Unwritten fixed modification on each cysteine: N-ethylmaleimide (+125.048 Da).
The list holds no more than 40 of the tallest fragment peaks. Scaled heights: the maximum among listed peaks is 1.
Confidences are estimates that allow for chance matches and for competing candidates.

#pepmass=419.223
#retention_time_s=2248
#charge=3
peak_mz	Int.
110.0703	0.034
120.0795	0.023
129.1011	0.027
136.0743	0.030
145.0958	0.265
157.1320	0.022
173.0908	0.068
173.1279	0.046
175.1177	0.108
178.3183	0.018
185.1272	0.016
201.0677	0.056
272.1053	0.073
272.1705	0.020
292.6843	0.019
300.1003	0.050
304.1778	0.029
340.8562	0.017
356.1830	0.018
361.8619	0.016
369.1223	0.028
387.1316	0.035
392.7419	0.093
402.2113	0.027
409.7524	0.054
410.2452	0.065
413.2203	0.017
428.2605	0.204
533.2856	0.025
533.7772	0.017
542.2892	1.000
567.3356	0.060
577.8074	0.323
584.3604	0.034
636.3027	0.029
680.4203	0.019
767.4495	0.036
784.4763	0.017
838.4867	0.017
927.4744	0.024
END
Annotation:
mz,ion
175.12,y(1) +R
272.17,y(2) +P
584.36,y(5) +GVR
292.68,y(5)(2+)
784.48,y(7) +SL
392.74,y(7)(2+)
428.26,y(8)(2+) +A
542.29,y(9)(2+) +C
361.86,y(9)(3+)
577.81,y(10)(2+) +A
173.09,b(2) +TA
567.34,y(5)-NH3
680.42,y(6)-NH3
767.45,y(7)-NH3
838.49,y(8)-NH3
533.29,y(9)-H2O(2+)
533.78,y(9)-NH3(2+)
145.10,a(2)
413.22,precursor-H2O(3+)
272.11,int(AC-CO)
300.10,int(AC)
369.12,int(CAS-H2O)
387.13,int(CAS)
Likeliest peptide: TACASLGVRPR (high, 99%)
Formula: C52H90N18O16S
Theoretical neutral mass: 1254.6503 Da
Explained intensity: 83%
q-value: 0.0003
Protein match: Essential protein Yae1 N-terminal domain-containing protein (FGENESH: predicted gene_5.602, A0A0K3CJ27)
Organism: Rhodotorula toruloides
Precursor neutral mass: 1254.647 Da

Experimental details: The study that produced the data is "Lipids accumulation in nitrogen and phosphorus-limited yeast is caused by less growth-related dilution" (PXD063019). Organisms in this study: Yarrowia lipolytica and Rhodotorula toruloides. Conditions of this sample: strain: IFO0880; material: cells; method: label-free data-dependent acquisition, Orbitrap Fusion Lumos. Peptides were produced with trypsin as the protease. Fragmentation was done with HCD.